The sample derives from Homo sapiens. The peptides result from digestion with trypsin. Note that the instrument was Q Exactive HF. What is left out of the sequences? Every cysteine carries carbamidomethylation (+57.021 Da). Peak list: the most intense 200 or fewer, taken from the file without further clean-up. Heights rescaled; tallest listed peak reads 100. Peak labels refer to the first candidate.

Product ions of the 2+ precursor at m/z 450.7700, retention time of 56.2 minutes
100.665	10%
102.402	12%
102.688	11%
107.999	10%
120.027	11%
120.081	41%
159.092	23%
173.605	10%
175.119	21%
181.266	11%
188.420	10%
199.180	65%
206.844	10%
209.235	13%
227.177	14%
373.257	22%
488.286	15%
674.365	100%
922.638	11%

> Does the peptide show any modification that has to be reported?
None to report.

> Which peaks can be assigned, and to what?
175.119 y_1 +R, 373.257 y_3 +VV, 488.286 y_4 +D, 674.365 y_5 +W, 227.177 b_2 +LL, 199.180 a_2, 159.092 immonium W

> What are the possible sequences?
  LLWDVVR (confident)